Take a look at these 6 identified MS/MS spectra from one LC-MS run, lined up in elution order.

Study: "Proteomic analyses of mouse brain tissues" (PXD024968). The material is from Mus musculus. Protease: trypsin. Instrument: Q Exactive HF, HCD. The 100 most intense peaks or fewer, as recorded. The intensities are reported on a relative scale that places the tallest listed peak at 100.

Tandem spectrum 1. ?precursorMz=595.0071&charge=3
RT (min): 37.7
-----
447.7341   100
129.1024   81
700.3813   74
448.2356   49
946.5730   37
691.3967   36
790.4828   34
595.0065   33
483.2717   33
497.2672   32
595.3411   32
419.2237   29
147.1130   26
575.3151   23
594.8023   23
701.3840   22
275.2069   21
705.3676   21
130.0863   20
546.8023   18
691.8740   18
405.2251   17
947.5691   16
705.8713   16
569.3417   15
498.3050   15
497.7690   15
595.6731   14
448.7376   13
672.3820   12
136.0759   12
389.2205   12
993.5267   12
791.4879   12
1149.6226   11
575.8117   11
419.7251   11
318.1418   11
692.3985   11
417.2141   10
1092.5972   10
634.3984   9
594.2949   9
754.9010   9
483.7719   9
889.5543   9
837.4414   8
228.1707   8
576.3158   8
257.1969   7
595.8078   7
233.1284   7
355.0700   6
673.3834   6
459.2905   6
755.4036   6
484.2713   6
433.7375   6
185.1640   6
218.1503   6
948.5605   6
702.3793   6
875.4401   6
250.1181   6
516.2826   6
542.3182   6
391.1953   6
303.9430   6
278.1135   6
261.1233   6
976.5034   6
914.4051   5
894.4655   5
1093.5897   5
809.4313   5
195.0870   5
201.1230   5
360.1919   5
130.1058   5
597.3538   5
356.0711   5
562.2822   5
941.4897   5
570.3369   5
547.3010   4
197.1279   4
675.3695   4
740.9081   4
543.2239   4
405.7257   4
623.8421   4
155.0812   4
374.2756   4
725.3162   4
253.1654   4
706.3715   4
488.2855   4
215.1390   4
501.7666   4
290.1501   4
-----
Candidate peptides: {"IRIDAMHGVVGPYVKK": "near certain, 99%"}
Fragment matches: 129.1024 [y1-18]; 130.0863 [y1-17]; 130.1058 [y1-18 M+1]; 136.0759 [imm(Y)]; 147.1130 [y1]; 155.0812 [int(GP)]; 195.0870 [int(HG)]; 228.1707 [int(VK)]; 233.1284 [int(PY-28)]; 253.1654 [b2-17]; 257.1969 [y2-18]; 261.1233 [int(PY)]; 275.2069 [y2]; 360.1919 [int(PYV)]; 374.2756 [y3]; 417.2141 [int(VGPY)]; 419.2237 [b7(2+)]; 419.7251 [b7(2+) M+1]; 447.7341 [b8(2+)]; 448.2356 [b8(2+) M+1]; 448.7376 [b8(2+) M+2]; 488.2855 [int(PYVK)]; 497.2672 [b9(2+)]; 497.7690 [b9(2+) M+1]; 498.3050 [b4]; 542.3182 [y10(2+)]; 546.8023 [b10(2+)]; 547.3010 [b10(2+) M+1]; 569.3417 [b5]; 575.3151 [b11(2+)]; 575.8117 [b11(2+) M+1]; 576.3158 [b11(2+) M+2]; 595.0065 [parent(3+)]; 595.3411 [parent(3+) M+1]; 595.6731 [parent(3+) M+2]; 623.8421 [b12(2+)]; 634.3984 [y5]; 672.3820 [a6]; 673.3834 [a6 M+1]; 691.8740 [y13-18(2+)]; 700.3813 [b6]; 701.3840 [b6 M+1]; 705.3676 [b13(2+)]; 705.8713 [b13(2+) M+1]; 706.3715 [b13(2+) M+2]; 754.9010 [b14(2+)]; 755.4036 [b14(2+) M+1]; 790.4828 [y7]; 791.4879 [y7 M+1]; 837.4414 [b7]; 889.5543 [y8]; 894.4655 [b8]; 946.5730 [y9]; 947.5691 [y9 M+1]; 976.5034 [b9-17]; 993.5267 [b9]; 1092.5972 [b10]; 1149.6226 [b11]

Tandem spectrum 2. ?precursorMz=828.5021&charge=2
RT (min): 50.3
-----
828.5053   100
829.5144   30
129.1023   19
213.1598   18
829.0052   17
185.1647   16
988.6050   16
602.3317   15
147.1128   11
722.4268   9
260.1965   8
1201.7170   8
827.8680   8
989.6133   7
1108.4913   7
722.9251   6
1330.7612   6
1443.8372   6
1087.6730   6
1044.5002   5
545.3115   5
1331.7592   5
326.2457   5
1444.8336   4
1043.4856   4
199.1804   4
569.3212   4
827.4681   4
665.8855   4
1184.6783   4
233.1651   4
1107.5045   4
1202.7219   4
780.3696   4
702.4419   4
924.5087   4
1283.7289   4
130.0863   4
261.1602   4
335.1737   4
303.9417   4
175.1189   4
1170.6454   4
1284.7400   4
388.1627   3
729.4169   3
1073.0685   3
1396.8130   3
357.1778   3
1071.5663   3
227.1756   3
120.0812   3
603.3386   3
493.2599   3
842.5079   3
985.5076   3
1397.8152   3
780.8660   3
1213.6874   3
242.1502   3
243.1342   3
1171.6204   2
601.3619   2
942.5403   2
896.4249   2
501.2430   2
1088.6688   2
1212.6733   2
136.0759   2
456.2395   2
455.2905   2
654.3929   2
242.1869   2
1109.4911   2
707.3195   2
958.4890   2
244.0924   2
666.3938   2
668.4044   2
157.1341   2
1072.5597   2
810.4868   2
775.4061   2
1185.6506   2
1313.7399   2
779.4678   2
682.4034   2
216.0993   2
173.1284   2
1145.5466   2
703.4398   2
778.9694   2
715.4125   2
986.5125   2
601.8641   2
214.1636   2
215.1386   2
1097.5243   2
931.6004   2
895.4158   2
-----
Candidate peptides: {"VIIENVGTKSELIIK": "near certain, 99%"}
Fragment matches: 129.1023 [y1-18]; 130.0863 [y1-17]; 147.1128 [y1]; 185.1647 [a2]; 199.1804 [int(II-28)]; 213.1598 [b2]; 214.1636 [b2 M+1]; 215.1386 [int(IE-28)]; 216.0993 [int(EN-28)]; 227.1756 [int(II)]; 242.1869 [y2-18]; 243.1342 [int(IE)]; 244.0924 [int(EN)]; 260.1965 [y2]; 326.2457 [b3]; 357.1778 [int(IEN)]; 455.2905 [b4]; 569.3212 [b5]; 601.3619 [y11(2+)]; 601.8641 [y11(2+) M+1]; 665.8855 [y12(2+)]; 668.4044 [b6]; 702.4419 [y6]; 703.4398 [y6 M+1]; 722.4268 [y13(2+)]; 722.9251 [y13(2+) M+1]; 778.9694 [y14(2+)]; 779.4678 [y14(2+) M+1]; 828.5053 [parent(2+)]; 829.0052 [parent(2+) M+1]; 829.5144 [parent(2+) M+2]; 931.6004 [y8]; 988.6050 [y9]; 989.6133 [y9 M+1]; 1087.6730 [y10]; 1088.6688 [y10 M+1]; 1170.6454 [b11]; 1184.6783 [y11-17]; 1201.7170 [y11]; 1202.7219 [y11 M+1]; 1283.7289 [b12]; 1284.7400 [b12 M+1]; 1313.7399 [y12-17]; 1330.7612 [y12]; 1331.7592 [y12 M+1]; 1396.8130 [b13]; 1397.8152 [b13 M+1]; 1443.8372 [y13]; 1444.8336 [y13 M+1]

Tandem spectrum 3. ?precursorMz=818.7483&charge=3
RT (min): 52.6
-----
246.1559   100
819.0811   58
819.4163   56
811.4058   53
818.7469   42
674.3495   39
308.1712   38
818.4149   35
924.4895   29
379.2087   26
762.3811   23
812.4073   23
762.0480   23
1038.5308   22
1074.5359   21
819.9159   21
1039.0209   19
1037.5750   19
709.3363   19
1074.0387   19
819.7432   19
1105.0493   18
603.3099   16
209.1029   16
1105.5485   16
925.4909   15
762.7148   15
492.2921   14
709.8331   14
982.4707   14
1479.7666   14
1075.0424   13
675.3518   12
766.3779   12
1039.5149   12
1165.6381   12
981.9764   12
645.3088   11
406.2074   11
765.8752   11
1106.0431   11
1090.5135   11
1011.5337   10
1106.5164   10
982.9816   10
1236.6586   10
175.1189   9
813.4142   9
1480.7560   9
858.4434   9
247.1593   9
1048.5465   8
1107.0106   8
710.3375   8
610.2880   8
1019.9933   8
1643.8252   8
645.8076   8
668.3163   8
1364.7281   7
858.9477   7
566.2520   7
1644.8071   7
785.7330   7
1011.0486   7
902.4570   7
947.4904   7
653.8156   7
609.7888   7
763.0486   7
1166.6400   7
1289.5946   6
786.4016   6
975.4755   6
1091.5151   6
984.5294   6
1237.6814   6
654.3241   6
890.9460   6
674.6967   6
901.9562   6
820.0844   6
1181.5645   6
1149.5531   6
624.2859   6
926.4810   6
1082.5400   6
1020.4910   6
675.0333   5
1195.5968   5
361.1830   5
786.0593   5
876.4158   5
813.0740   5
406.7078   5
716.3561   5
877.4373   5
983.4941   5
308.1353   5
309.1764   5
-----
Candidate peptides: {"VAHALC(cam)SHVDQAQLLHALEDAR": "near certain, 99%"}
Fragment matches: 175.1189 [y1]; 209.1029 [int(AH)]; 246.1559 [y2]; 247.1593 [y2 M+1]; 308.1712 [b3]; 309.1764 [b3 M+1]; 361.1830 [y3]; 379.2087 [b4]; 406.2074 [y7(2+)]; 406.7078 [y7(2+) M+1]; 492.2921 [b5]; 603.3099 [y5]; 609.7888 [b11(2+)]; 610.2880 [b11(2+) M+1]; 645.3088 [b12(2+)]; 645.8076 [b12(2+) M+1]; 674.3495 [y6]; 675.3518 [y6 M+1]; 709.3363 [b13(2+)]; 709.8331 [b13(2+) M+1]; 710.3375 [b13(2+) M+2]; 716.3561 [y19(3+)]; 762.0480 [y20(3+)]; 762.3811 [y20(3+) M+1]; 762.7148 [y20(3+) M+2]; 763.0486 [y20(3+) M+3]; 765.8752 [b14(2+)]; 766.3779 [b14(2+) M+1]; 811.4058 [y7]; 812.4073 [y7 M+1]; 813.0740 [parent-17(3+)]; 813.4142 [parent-17(3+) M+1]; 818.7469 [parent(3+)]; 819.0811 [parent(3+) M+1]; 819.4163 [parent(3+) M+2]; 819.7432 [parent(3+) M+3]; 858.4434 [y15(2+)]; 858.9477 [y15(2+) M+1]; 876.4158 [b8]; 890.9460 [b16(2+)]; 901.9562 [y16(2+)]; 902.4570 [y16(2+) M+1]; 924.4895 [y8]; 925.4909 [y8 M+1]; 926.4810 [b17(2+)]; 947.4904 [a9]; 975.4755 [b9]; 981.9764 [y17(2+)]; 982.4707 [y17(2+) M+1]; 1037.5750 [y9]; 1038.5308 [y18(2+)]; 1074.0387 [y19(2+)]; 1074.5359 [y19(2+) M+1]; 1075.0424 [y19(2+) M+2]; 1090.5135 [b10]; 1091.5151 [b10 M+1]; 1105.0493 [b20(2+)]; 1105.5485 [b20(2+) M+1]; 1106.0431 [b20(2+) M+2]; 1165.6381 [y10]; 1166.6400 [y10 M+1]; 1236.6586 [y11]; 1289.5946 [b12]; 1364.7281 [y12]; 1479.7666 [y13]; 1643.8252 [b15]

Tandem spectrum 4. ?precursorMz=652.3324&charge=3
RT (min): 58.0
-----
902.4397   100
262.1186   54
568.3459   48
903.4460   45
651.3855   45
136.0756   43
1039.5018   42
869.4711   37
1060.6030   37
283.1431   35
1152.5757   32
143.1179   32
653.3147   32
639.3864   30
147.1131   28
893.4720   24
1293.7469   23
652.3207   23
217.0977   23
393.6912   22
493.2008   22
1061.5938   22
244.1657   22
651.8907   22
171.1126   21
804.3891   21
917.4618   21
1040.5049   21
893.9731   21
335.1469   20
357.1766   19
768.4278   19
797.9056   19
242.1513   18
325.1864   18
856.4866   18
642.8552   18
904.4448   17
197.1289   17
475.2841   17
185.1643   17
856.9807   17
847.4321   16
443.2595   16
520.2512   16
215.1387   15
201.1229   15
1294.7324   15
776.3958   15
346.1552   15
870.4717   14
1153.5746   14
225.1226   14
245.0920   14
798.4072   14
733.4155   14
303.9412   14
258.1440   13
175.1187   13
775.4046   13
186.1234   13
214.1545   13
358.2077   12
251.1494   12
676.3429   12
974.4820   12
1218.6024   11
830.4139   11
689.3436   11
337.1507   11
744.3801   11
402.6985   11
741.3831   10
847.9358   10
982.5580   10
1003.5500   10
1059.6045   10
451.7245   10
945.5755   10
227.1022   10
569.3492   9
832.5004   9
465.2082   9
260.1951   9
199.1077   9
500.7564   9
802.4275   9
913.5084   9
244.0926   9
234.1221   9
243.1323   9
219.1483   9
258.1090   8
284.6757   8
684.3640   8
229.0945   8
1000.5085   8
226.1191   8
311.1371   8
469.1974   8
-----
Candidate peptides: {"FNVNNTILHPEIVEC(cam)R": "near certain, 99%"}
Fragment matches: 175.1187 [y1]; 234.1221 [a2]; 245.0920 [b2-17]; 262.1186 [b2]; 335.1469 [y2]; 451.7245 [y7(2+)]; 520.2512 [y8(2+)]; 676.3429 [y5]; 797.9056 [y13(2+)]; 798.4072 [y13(2+) M+1]; 847.4321 [y14(2+)]; 847.9358 [y14(2+) M+1]; 902.4397 [y7]; 903.4460 [y7 M+1]; 904.4448 [y7 M+2]; 1039.5018 [y8]; 1040.5049 [y8 M+1]; 1152.5757 [y9]; 1153.5746 [y9 M+1]
Probable second peptide in the scan: VAPEEHPTLLTEAPLNPK (3+, m/z 652.68): 147.1131 [y1]; 171.1126 [b2]; 244.1657 [y2]; 358.2077 [y3]; 568.3459 [y5]; 768.4278 [y7]; 869.4711 [y8]; 982.5580 [y9]; 1293.7469 [y12]

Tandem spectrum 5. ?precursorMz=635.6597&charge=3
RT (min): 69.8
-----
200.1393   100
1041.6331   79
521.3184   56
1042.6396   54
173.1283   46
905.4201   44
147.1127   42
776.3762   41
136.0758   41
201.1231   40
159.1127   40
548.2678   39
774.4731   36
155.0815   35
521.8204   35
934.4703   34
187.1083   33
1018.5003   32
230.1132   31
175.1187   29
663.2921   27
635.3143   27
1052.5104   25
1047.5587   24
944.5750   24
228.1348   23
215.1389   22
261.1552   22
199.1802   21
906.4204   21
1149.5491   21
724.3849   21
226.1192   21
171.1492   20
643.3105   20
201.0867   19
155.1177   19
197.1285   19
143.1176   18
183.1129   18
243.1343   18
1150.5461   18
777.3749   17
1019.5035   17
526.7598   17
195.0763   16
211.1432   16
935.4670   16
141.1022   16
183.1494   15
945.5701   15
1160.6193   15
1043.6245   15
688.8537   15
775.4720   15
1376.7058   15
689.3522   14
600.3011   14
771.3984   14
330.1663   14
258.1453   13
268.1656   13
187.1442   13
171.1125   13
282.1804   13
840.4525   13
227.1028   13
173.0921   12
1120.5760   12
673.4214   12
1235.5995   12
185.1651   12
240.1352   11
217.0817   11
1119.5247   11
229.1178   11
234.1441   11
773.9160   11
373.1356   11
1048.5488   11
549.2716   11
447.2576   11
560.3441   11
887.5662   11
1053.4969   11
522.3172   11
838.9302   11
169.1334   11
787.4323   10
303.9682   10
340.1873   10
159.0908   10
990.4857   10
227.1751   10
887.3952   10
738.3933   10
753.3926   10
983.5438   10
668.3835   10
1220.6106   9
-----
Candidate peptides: {"TQEAVSELIYKSDFFK": "very likely, 90%"}
Fragment matches: 136.0758 [imm(Y)]; 147.1127 [y1]; 230.1132 [b2]; 643.3105 [y5]; 688.8537 [y11(2+)]; 689.3522 [y11(2+) M+1]; 738.3933 [y12(2+)]; 753.3926 [y6-18]; 771.3984 [y6]; 773.9160 [y13(2+)]; 934.4703 [y7]; 935.4670 [y7 M+1]; 1047.5587 [y8]; 1160.6193 [y9]; 1376.7058 [y11]
Probable second peptide in the scan: NIPGITLLNVSK (2+, m/z 634.88): 228.1348 [b2]; 234.1441 [y2]; 447.2576 [y4]; 673.4214 [y6]; 774.4731 [y7]; 944.5750 [y9]; 1041.6331 [y10]

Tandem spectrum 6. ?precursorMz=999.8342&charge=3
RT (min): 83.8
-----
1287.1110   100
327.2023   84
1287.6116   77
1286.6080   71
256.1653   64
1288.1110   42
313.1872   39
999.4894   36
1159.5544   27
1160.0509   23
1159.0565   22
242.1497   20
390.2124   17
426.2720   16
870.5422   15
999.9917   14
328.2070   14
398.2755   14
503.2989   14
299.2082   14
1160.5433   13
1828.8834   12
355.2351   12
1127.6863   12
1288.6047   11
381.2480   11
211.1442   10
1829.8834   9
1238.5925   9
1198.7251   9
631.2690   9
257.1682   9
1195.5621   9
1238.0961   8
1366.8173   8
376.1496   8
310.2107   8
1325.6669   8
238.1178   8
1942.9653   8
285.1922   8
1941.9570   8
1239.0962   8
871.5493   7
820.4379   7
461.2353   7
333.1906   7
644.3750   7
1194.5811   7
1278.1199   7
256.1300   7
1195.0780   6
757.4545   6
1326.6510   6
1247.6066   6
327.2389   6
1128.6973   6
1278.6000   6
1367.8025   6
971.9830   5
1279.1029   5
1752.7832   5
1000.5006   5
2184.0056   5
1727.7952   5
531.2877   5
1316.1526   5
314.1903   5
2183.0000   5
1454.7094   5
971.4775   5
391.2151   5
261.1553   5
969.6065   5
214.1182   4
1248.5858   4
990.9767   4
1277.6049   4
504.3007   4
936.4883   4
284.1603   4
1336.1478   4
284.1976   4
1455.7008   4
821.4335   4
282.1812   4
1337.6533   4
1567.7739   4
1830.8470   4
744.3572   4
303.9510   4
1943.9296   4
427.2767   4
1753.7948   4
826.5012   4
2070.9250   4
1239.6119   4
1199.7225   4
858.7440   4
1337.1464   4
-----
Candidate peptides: {"AAIAVPSAPYDITC(cam)LESFRDSMVLGWK": "near certain, 99%"}
Fragment matches: 238.1178 [int(PSA-18)]; 256.1300 [int(PSA)]; 256.1653 [b3]; 257.1682 [b3 M+1]; 284.1603 [int(VPS)]; 284.1976 [int(IAV)]; 299.2082 [a4]; 327.2023 [b4]; 328.2070 [b4 M+1]; 333.1906 [y2]; 355.2351 [int(AIAV)]; 376.1496 [int(PYD)]; 381.2480 [int(IAVP)]; 390.2124 [y3]; 391.2151 [y3 M+1]; 398.2755 [a5]; 426.2720 [b5]; 427.2767 [b5 M+1]; 503.2989 [y4]; 504.3007 [y4 M+1]; 631.2690 [int(PSAPYD)]; 820.4379 [y7]; 971.4775 [y16(2+)]; 971.9830 [y16(2+) M+1]; 1159.0565 [y19(2+)]; 1159.5544 [y19(2+) M+1]; 1160.0509 [y19(2+) M+2]; 1160.5433 [y19(2+) M+3]; 1194.5811 [y20(2+)]; 1195.0780 [y20(2+) M+1]; 1238.0961 [y21(2+)]; 1238.5925 [y21(2+) M+1]; 1239.0962 [y21(2+) M+2]; 1277.6049 [y22-18(2+)]; 1286.6080 [y22(2+)]; 1287.1110 [y22(2+) M+1]; 1287.6116 [y22(2+) M+2]; 1288.1110 [y22(2+) M+3]; 1325.6669 [y11]; 1336.1478 [y23(2+)]; 1454.7094 [y12]; 1455.7008 [y12 M+1]; 1567.7739 [y13]; 1727.7952 [y14]; 1828.8834 [y15]; 1829.8834 [y15 M+1]; 1941.9570 [y16]; 1942.9653 [y16 M+1]